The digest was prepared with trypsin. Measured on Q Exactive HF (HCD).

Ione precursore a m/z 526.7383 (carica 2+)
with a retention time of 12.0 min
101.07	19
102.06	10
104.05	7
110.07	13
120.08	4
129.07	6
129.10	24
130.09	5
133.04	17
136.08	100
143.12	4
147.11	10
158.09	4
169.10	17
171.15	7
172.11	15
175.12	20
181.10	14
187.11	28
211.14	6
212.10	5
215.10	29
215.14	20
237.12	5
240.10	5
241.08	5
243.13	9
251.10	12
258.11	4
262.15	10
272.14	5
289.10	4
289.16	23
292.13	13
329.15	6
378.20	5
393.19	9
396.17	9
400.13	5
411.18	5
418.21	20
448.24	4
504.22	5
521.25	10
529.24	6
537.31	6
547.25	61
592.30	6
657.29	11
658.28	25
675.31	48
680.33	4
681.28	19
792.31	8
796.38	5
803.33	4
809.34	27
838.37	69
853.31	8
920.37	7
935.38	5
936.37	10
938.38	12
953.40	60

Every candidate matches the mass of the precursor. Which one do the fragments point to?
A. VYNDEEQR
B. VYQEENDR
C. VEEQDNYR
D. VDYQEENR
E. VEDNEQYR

Final answer: D, VDYQEENR. Matched b and y fragment ions: 2 for A, 2 for B, 2 for C, 8 for D and 2 for E.

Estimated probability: 99%
Peak assignments: y1 (175.12) | y2 (289.16) | y3 (418.21) | y4 (547.25) | y5 (675.31) | y6 (838.37) | y7 (953.40) | b2 (215.10) | y1-NH3 (158.09) | y2-NH3 (272.14) | y4-H2O (529.24) | y5-H2O (657.29) | y5-NH3 (658.28) | y5-H2O 2+ (329.15) | y6-NH3 2+ (411.18) | y7-H2O (935.38) | y7-NH3 (936.37) | a2 (187.11) | internal QE-H2O (240.10) | internal QE (258.11) | internal YQ (292.13) | Q immonium (101.07) | E immonium (102.06) | Y immonium (136.08)